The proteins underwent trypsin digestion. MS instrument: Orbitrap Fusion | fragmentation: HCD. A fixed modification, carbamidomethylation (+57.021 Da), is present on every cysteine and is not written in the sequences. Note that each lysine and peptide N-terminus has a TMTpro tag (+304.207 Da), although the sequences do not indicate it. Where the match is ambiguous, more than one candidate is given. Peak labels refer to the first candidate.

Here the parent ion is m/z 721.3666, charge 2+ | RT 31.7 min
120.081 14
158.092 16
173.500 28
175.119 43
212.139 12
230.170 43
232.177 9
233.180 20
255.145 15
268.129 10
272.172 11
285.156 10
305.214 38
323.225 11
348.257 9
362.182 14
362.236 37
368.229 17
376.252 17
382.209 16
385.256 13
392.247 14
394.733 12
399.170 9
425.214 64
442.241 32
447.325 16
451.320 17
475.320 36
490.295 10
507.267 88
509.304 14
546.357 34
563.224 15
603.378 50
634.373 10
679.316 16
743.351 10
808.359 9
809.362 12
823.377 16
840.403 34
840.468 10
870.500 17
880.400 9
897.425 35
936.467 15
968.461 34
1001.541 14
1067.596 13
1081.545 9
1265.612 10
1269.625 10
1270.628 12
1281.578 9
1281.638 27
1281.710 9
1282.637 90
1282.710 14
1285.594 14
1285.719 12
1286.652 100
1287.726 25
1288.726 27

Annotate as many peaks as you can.
- 175.119: y1
- 507.267: y5
- 679.316: y7
- 808.359: y8
- 392.247: b1
- 634.373: b3
- 158.092: y1-NH3
- 362.182: y3-NH3
- 120.081: F immonium
- 305.214: tag ion

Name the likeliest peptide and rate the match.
{"SIEEGDGAFGR": 0.99}

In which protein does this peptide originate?
GRB10 interacting GYF protein 1 (Gigyf1, A0ABK0LD97), residues 137 to 147.